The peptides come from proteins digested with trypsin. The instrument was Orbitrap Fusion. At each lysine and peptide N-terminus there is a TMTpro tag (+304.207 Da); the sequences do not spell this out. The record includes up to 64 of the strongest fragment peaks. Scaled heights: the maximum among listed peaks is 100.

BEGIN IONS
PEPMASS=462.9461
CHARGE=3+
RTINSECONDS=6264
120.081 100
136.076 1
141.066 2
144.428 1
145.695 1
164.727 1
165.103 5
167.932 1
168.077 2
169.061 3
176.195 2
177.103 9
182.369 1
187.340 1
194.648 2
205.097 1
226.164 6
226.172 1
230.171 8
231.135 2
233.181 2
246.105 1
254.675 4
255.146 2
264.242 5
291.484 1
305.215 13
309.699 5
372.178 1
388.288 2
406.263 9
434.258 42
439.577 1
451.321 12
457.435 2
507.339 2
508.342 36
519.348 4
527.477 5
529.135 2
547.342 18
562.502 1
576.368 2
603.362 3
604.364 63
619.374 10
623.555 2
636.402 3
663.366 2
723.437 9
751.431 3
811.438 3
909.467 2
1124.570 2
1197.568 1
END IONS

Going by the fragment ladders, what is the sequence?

Charge 3+ and m/z 462.9461 put the neutral mass of the precursor at 1385.816 Da.

The y series is read from the C-terminus and starts from water plus a proton (19.018):
y1 451.321: +432.303 = K(+304.21)
y2 508.342: +57.021 = G
y3 636.402: +128.060 = Q
Difference between MH+ and the last y ion: 750.42 = a gap that this step does not resolve

Start at 1.007 (a proton) and follow the b series from the N-terminus:
b1 434.258: +433.251 = E with the terminal +304.21
b2 547.342: +113.084 = L/I
b3 604.364: +57.022 = G
b4 751.431: +147.067 = F
What remains between the final b ion and the whole peptide (MH+, less water)? 617.38 = a gap that this step does not resolve

ELGFQGK is the matched peptide, and its calculated mass is 1385.816 Da. The ladders do not distinguish L from I.

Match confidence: 0.98
Peaks accounted for:
120.081	imm. F
177.103	internal GF-CO
205.097	internal GF
226.164	y1 2+
254.675	y2 2+
305.215	tag ion
406.263	a1
434.258	b1
451.321	y1
508.342	y2
519.348	a2
547.342	b2
576.368	a3
604.364	b3
619.374	y3-NH3
636.402	y3
723.437	a4
751.431	b4